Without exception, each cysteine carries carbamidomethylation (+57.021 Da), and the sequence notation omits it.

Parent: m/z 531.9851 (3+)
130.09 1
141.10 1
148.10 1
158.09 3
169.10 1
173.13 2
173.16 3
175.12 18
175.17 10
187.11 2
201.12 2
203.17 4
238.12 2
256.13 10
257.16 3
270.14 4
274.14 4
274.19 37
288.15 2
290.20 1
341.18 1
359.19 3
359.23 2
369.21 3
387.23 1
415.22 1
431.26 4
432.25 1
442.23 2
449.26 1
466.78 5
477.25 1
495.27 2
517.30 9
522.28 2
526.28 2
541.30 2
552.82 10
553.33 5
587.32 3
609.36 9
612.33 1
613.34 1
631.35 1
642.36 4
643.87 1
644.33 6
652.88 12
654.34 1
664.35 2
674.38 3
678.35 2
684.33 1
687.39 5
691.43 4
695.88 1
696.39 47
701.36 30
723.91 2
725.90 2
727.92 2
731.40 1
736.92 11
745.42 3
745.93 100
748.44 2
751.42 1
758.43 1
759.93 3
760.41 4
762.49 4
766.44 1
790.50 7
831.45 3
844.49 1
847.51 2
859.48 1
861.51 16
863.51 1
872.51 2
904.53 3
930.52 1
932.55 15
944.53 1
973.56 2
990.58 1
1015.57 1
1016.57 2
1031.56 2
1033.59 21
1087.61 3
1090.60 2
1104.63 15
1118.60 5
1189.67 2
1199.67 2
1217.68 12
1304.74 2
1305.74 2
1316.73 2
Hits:
1) [Dimethyl:2H(4)]-AVSSLATAK[Dimethyl:2H(4)]GGPSEVR: 0.90
Modifications: a deuterated dimethyl label on the N-terminus and a deuterated dimethyl label on K9; Backbone bonds with an ion: 13 of 15; Organism: Mus musculus; Neutral mass: 1592.933 Da; Order not shown by the fragments: P12-E14
Assigned peaks: 158.09 = y1-NH3, 169.10 = internal VS-H2O, 173.13 = internal SL-CO, 175.12 = y1, 175.17 = a2, 187.11 = internal VS, 201.12 = internal SL, 203.17 = b2, 256.13 = internal VSS-H2O, 257.16 = y2-NH3, 270.14 = internal SSL-H2O, 274.14 = internal VSS, 274.19 = y2, 288.15 = internal SSL, 290.20 = b3, 359.19 = internal SSLA, 387.23 = internal VSSL, 431.26 = y8++, 466.78 = y9++, 517.30 = y10++, 552.82 = y11++, 587.32 = y5, 609.36 = y12++, 643.87 = y13-H2O++, 644.33 = y6, 652.88 = y13++, 684.33 = y7-NH3, 687.39 = y14-H2O++, 696.39 = y14++, 701.36 = y7, 736.92 = y15-H2O++, 745.93 = y15++, 844.49 = y8-NH3, 861.51 = y8, 932.55 = y9, 1016.57 = y10-NH3, 1033.59 = y10, 1087.61 = y11-NH3, 1104.63 = y11, 1304.74 = y13, 1305.74 = y13 iso1

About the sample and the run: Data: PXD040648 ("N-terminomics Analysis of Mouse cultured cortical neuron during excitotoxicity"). The sample was taken from Mus musculus. Protein digestion was performed with trypsin. How were the spectra acquired? On LTQ Orbitrap, using HCD.